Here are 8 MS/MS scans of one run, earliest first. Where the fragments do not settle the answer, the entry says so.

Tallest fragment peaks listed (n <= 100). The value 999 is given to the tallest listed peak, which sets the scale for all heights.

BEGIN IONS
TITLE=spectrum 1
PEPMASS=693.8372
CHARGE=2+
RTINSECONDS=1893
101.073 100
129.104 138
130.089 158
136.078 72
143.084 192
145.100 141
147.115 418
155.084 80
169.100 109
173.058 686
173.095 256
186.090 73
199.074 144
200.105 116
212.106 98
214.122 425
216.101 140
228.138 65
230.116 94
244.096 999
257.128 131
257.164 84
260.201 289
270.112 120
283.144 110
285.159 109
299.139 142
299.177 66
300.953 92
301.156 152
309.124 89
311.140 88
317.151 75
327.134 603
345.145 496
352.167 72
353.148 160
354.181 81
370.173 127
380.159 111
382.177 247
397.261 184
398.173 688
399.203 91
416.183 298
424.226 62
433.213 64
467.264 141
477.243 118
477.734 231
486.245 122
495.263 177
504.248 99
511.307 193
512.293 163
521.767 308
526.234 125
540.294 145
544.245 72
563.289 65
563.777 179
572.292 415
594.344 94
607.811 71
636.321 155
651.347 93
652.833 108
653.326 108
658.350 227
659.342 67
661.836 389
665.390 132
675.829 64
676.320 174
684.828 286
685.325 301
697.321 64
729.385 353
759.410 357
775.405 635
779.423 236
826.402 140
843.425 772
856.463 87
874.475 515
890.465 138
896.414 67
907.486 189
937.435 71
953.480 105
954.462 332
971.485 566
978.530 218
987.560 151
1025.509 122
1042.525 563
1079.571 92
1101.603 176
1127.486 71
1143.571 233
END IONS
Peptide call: DGATAQNAM[+15.9949]NHIK - 99%
Explained intensity: 66%; Cleavages seen: 12 of 12; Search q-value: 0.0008; Termini: one end was not made by the enzyme
Annotation:
  147.115 y1
  260.201 y2
  397.261 y3
  511.307 y4
  658.350 y5
  729.385 y6
  843.425 y7
  971.485 y8
  486.245 y8^2
  1042.525 y9
  521.767 y9^2
  1143.571 y10
  572.292 y10^2
  607.811 y11^2
  636.321 y12^2
  173.058 b2
  244.096 b3
  345.145 b4
  416.183 b5
  544.245 b6
  129.104 y1-H2O
  130.089 y1-NH3
  594.344 y5-CH4SO
  779.423 y7-CH4SO
  826.402 y7-NH3
  907.486 y8-CH4SO
  954.462 y8-NH3
  477.734 y8-NH3^2
  978.530 y9-CH4SO
  1079.571 y10-CH4SO
  540.294 y10-CH4SO^2
  563.289 y10-H2O^2
  563.777 y10-NH3^2
  327.134 b4-H2O
  398.173 b5-H2O
  526.234 b6-H2O
  216.101 a3
  317.151 a4
  661.836 prec-CH4SO^2
  684.828 prec-H2O^2
  685.325 prec-NH3^2
  145.100 int(AT-CO)
  155.084 int(AT-H2O)
  173.095 int(AT)
  186.090 int(NA)
  200.105 int(AQ)
  212.106 int(GAT-H2O)
  230.116 int(GAT)
  283.144 int(TAQ-H2O)
  301.156 int(TAQ)
  101.073 immonium Q

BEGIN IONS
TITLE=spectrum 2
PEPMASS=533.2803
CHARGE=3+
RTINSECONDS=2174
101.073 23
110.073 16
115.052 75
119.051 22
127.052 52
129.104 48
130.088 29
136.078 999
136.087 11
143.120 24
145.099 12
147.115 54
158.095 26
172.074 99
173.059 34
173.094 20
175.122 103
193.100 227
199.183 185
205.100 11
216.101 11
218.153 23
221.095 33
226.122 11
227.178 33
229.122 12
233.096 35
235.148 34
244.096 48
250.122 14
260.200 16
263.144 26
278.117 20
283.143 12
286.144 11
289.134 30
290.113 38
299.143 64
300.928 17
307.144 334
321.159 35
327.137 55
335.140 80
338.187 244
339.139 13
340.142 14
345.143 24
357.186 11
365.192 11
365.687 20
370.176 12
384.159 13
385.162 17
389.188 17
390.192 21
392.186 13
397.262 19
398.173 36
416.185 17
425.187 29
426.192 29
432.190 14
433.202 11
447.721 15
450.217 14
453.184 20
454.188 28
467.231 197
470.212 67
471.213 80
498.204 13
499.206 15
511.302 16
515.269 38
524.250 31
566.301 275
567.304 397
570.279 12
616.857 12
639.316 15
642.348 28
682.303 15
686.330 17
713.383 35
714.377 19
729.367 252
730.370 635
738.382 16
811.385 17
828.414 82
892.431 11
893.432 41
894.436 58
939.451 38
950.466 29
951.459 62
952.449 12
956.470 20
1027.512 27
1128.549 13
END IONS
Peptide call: IIDGATAQN[+0.9840]AMNHIK - 85%
Explained intensity: 11%; Cleavages seen: 11 of 14; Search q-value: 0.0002
Annotation:
  147.115 y1
  260.200 y2
  397.262 y3
  511.302 y4
  713.383 y6
  828.414 y7
  1027.512 y9
  1128.549 y10
  686.330 y13^2
  227.178 b2
  642.348 b7
  956.470 b10
  129.104 y1-H2O
  130.088 y1-NH3
  811.385 y7-NH3
  939.451 b10-NH3
  199.183 a2
  101.073 immonium Q
  110.073 immonium H

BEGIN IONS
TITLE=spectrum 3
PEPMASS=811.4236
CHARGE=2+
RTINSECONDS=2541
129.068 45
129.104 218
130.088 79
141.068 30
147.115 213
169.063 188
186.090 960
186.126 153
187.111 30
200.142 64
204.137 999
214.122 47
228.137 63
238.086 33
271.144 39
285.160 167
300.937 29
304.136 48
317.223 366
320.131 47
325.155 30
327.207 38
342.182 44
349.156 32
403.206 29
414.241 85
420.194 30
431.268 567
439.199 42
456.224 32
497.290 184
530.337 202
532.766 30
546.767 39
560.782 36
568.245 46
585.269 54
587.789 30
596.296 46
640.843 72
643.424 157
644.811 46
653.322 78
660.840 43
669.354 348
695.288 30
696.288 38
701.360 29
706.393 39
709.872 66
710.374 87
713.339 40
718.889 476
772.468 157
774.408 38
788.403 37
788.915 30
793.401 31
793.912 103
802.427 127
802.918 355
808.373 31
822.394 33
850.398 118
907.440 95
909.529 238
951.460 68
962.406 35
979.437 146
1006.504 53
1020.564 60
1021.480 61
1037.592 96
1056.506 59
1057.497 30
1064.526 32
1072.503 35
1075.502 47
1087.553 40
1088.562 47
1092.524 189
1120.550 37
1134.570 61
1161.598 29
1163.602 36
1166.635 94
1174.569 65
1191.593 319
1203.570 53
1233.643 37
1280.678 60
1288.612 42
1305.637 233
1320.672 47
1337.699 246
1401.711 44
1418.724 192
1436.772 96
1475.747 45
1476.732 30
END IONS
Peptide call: GQVGNEQHELVNIGK - 90%
Explained intensity: 85%; Cleavages seen: 13 of 14; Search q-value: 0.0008; Source protein: Large ribosomal subunit protein uL2 (rplB, A0A1D2JV97); Termini: one end was not made by the enzyme
Annotation:
  147.115 y1
  204.137 y2
  317.223 y3
  431.268 y4
  530.337 y5
  643.424 y6
  772.468 y7
  909.529 y8
  1037.592 y9
  1166.635 y10
  1280.678 y11
  640.843 y11^2
  1337.699 y12
  669.354 y12^2
  1436.772 y13
  718.889 y13^2
  186.090 b2
  285.160 b3
  342.182 b4
  456.224 b5
  585.269 b6
  713.339 b7
  850.398 b8
  979.437 b9
  1092.524 b10
  546.767 b10^2
  1191.593 b11
  596.296 b11^2
  1305.637 b12
  653.322 b12^2
  1418.724 b13
  709.872 b13^2
  1475.747 b14
  129.104 y1-H2O
  130.088 y1-NH3
  186.126 y2-H2O
  187.111 y2-NH3
  414.241 y4-NH3
  1020.564 y9-NH3
  1320.672 y12-NH3
  660.840 y12-NH3^2
  710.374 y13-NH3^2
  774.408 y14-NH3^2
  169.063 b2-NH3
  325.155 b4-NH3
  439.199 b5-NH3
  568.245 b6-NH3
  962.406 b9-NH3
  1075.502 b10-NH3
  1174.569 b11-NH3
  587.789 b11-NH3^2
  1288.612 b12-NH3
  644.811 b12-NH3^2
  822.394 a8
  1064.526 a10
  1163.602 a11
  802.427 prec-H2O^2
  802.918 prec-NH3^2
  200.142 int(QV-CO)
  214.122 int(VN)
  228.137 int(QV)
  271.144 int(VGN)
  327.207 int(LVN)

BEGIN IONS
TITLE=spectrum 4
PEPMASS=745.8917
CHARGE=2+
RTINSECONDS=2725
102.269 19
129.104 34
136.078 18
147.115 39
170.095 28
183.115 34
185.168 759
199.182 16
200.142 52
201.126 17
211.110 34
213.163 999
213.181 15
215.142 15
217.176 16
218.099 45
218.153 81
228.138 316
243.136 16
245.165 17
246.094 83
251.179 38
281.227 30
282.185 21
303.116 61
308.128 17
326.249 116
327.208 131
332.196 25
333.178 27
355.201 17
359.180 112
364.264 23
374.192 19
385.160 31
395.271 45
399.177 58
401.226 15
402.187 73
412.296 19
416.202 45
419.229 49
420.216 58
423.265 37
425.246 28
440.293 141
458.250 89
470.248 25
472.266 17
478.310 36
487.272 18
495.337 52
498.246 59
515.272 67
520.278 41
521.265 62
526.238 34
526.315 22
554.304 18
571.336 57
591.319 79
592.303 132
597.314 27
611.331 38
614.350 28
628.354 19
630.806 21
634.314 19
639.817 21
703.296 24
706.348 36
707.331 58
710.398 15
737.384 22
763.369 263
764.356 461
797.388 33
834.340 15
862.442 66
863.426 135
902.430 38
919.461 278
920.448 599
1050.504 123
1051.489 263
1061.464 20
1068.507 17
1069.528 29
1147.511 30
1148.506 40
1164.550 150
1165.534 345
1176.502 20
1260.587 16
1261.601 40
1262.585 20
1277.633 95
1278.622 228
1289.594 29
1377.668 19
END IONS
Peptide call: IVINMGVGDATSN[+0.9840]AK - 90%
Explained intensity: 71%; Cleavages seen: 13 of 14; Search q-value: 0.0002; Source protein: Large ribosomal subunit protein uL5 (rplE, A0A1D2KUG4)
Annotation:
  147.115 y1
  218.153 y2
  333.178 y3
  420.216 y4
  521.265 y5
  592.303 y6
  707.331 y7
  764.356 y8
  863.426 y9
  920.448 y10
  1051.489 y11
  1165.534 y12
  1278.622 y13
  639.817 y13^2
  213.163 b2
  326.249 b3
  440.293 b4
  571.336 b5
  628.354 b6
  129.104 y1-H2O
  200.142 y2-H2O
  201.126 y2-NH3
  902.430 y10-H2O
  1147.511 y12-H2O
  1148.506 y12-NH3
  1261.601 y13-NH3
  630.806 y13-H2O^2
  423.265 b4-NH3
  554.304 b5-NH3
  611.331 b6-NH3
  710.398 b7-NH3
  185.168 a2
  412.296 a4
  737.384 prec-NH3^2
  218.099 int(NM-CO)
  228.138 int(IN)
  246.094 int(NM)
  303.116 int(NMG)
  327.208 int(VIN)
  359.180 int(INM)
  402.187 int(NMGV)
  416.202 int(INMG)
  458.250 int(VINM)

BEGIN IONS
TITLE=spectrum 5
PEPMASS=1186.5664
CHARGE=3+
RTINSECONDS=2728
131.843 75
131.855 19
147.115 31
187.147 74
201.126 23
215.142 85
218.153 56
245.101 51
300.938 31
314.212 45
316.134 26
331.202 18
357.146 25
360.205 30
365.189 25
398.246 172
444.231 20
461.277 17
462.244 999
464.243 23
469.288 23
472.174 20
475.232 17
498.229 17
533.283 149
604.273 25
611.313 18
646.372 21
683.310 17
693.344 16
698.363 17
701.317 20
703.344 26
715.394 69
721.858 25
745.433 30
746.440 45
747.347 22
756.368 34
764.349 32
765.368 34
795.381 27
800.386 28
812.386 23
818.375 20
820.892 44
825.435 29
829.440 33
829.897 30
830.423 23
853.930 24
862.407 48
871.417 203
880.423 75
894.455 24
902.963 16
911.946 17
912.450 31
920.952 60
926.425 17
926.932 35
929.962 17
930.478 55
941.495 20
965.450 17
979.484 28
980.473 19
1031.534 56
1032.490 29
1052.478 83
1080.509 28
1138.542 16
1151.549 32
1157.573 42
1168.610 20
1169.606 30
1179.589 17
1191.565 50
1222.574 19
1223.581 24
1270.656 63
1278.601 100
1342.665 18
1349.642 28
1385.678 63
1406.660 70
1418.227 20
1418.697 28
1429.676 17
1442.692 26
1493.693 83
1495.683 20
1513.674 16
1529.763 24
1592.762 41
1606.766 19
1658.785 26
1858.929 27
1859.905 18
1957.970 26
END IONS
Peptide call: no peptide assigned

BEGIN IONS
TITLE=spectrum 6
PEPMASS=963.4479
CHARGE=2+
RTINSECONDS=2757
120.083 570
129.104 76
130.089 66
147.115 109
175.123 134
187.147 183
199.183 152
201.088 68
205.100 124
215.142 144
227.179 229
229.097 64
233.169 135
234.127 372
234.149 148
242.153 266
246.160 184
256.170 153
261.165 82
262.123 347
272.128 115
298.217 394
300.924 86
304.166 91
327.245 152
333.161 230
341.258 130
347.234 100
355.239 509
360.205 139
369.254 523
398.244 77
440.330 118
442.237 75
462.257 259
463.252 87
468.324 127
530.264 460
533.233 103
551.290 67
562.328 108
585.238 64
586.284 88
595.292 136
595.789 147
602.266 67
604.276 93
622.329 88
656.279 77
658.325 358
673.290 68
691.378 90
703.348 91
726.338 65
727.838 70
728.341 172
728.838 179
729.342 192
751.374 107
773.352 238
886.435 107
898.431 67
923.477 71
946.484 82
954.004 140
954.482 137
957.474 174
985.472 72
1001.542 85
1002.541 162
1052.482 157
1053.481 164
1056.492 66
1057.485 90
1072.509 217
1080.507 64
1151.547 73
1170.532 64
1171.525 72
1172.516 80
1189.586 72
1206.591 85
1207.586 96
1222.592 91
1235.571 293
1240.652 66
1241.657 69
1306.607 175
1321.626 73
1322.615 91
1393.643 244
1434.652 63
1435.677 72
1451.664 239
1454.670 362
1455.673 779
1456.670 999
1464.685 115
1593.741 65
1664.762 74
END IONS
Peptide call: [+57.0215]-GFAEASAYDAIDGAPEER - 70%
Annotation:
  175.123 y1
  304.166 y2
  530.264 y4
  658.325 y6
  773.352 y7
  886.435 y8
  957.474 y9
  1072.509 y10
  1235.571 y11
  1306.607 y12
  1393.643 y13
  1464.685 y14
  1593.741 y15
  1664.762 y16
  262.123 b2
  333.161 b3
  602.266 b6-H2O
  234.127 a2
  272.128 int(AEA)
  120.083 immonium F

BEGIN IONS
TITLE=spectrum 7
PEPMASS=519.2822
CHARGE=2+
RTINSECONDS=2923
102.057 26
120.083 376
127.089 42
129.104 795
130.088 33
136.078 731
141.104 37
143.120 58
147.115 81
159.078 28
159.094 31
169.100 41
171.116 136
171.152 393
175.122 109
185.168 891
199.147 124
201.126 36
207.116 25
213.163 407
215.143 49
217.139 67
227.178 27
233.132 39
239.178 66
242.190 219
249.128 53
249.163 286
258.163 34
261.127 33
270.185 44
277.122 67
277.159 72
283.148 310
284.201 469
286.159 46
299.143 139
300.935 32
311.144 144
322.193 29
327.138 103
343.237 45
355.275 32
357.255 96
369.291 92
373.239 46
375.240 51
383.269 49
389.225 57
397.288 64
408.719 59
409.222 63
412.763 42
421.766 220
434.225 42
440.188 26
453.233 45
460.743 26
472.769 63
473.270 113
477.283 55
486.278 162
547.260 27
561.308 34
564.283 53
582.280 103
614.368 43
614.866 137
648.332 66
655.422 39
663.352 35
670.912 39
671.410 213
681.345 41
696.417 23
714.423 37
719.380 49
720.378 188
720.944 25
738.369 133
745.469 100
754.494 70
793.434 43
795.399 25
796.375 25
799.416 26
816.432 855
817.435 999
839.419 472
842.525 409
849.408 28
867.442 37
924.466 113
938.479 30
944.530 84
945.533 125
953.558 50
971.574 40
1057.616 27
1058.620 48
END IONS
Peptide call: VVTGVEMFR - 90%
Explained intensity: 15%; Cleavages seen: 8 of 8; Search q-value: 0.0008; Source protein: Elongation factor Tu (tuf, A0A1D2KGU1); Termini: one end was not made by the enzyme
Annotation:
  175.122 y1
  322.193 y2
  453.233 y3
  582.280 y4
  681.345 y5
  738.369 y6
  839.419 y7
  938.479 y8
  199.147 b2
  460.743 y8-H2O^2
  171.152 a2
  102.057 immonium E
  120.083 immonium F

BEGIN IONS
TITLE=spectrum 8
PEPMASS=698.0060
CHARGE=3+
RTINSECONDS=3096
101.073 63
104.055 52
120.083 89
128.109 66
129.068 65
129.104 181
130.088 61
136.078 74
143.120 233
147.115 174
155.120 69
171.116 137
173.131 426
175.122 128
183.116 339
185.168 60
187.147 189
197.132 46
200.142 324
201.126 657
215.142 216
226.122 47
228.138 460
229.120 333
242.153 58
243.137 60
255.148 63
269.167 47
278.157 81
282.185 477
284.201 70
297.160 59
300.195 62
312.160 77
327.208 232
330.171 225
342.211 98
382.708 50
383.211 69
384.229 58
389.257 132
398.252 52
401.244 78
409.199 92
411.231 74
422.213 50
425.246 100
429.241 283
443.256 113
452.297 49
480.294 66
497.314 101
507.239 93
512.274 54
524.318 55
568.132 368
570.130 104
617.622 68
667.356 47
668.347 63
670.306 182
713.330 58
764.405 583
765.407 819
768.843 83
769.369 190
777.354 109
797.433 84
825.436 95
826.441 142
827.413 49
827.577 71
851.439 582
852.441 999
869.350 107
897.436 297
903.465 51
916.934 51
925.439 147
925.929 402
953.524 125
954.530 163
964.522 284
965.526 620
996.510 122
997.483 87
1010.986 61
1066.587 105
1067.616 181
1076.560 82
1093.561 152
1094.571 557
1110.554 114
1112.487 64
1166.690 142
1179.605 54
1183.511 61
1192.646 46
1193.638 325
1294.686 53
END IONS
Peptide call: AGIN[-17.0265]TVQELADKSEEDMMK - 35%
Annotation:
  147.115 y1
  278.157 y2
  409.199 y3
  869.350 y7
  1183.511 y10
  713.330 y12^2
  777.354 y13^2
  925.929 y16^2
  617.622 y16^3
  1010.986 y18^2
  129.068 b2
  242.153 b3
  667.356 b7
  129.104 y1-H2O
  130.088 y1-NH3
  768.843 y13-NH3^2
  422.213 b5-H2O
  101.073 a2
  104.055 immonium M

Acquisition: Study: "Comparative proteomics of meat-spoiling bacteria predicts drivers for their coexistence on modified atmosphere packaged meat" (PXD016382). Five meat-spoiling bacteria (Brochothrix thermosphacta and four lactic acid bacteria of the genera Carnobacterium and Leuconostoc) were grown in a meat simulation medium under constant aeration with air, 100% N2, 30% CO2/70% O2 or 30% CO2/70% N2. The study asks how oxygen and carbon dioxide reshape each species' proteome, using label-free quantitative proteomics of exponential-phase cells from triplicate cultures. Cells lysed in 8 M urea by bead beating, reduced (DTT), alkylated (chloroacetamide), trypsin digested, desalted; nanoLC C18 50 min gradient on Q Exactive HF-X, DDA, HCD, positive mode, label-free quantification. Sample conditions: material: bacterial cells; medium: meat simulation medium; time: exponential growth phase. Protease used: trypsin. Measured on Q Exactive HF-X (HCD).